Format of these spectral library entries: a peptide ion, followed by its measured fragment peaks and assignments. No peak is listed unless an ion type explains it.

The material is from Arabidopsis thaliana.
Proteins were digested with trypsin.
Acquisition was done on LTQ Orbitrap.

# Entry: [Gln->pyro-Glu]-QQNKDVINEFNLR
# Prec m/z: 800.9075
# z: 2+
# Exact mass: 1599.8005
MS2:
465.201 = 21 <b4-NH3>, 482.242 = 21 <b4>, 549.309 = 17 <y4>, 597.265 = 53 <b5>, 678.358 = 24 <y5>
696.340 = 24 <b6>, 792.399 = 100 <y6>, 905.482 = 78 <y7>, 1004.558 = 55 <y8>, 1119.583 = 72 <y9>
END
Assignment confidence: secure, 99%

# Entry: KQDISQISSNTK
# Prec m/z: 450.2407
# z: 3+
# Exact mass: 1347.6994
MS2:
129.102 = 19 <y1-H2O>, 130.086 = 7 <y1-NH3>, 147.112 = 12 <y1>, 216.097 = 10 <int. SQ>, 248.160 = 19 <y2>
362.203 = 10 <y3>, 372.188 = 13 <b3>, 485.272 = 16 <b4>, 518.263 = 8 <y5-H2O>, 536.268 = 100 <y5>
554.291 = 13 <b5-H2O>, 572.306 = 14 <b5>, 649.352 = 34 <y6>, 683.333 = 10 <b6-NH3>, 700.367 = 25 <b6>
END
Assignment confidence: secure, 99%

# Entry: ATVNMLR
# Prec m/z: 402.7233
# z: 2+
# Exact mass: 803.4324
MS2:
145.097 = 24 <a2>, 155.081 = 7 <b2-H2O>, 173.092 = 14 <b2>, 173.128 = 25 <int. TV-CO>, 175.118 = 30 <y1>
183.112 = 10 <int. TV-H2O>, 201.123 = 11 <int. TV>, 214.118 = 11 <int. VN>, 254.149 = 6 <b3-H2O>, 271.176 = 10 <y2-NH3>
288.203 = 12 <y2>, 315.167 = 5 <int. TVN>, 345.159 = 6 <int. VNM>, 419.244 = 22 <y3>, 516.261 = 19 <y4-NH3>
533.287 = 100 <y4>, 615.325 = 4 <y5-NH3>, 632.356 = 82 <y5>, 733.400 = 12 <y6>
END
Assignment confidence: secure, 99%

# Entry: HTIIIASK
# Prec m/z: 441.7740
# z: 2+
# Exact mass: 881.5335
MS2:
110.071 = 100 <immonium H>, 129.102 = 34 <y1-H2O>, 130.086 = 21 <y1-NH3>, 147.112 = 22 <y1>, 216.134 = 17 <y2-H2O>
234.145 = 44 <y2>, 239.114 = 37 <b2>, 305.182 = 27 <y3>, 328.223 = 22 <int. TII>, 334.187 = 12 <b3-H2O>
352.198 = 15 <b3>, 418.267 = 16 <y4>, 432.768 = 34 <parent-H2O^2>, 447.271 = 18 <b4-H2O>, 465.283 = 31 <b4>
560.355 = 14 <b5-H2O>, 631.393 = 11 <b6-H2O>, 745.484 = 14 <y7>
END
Assignment confidence: secure, 99%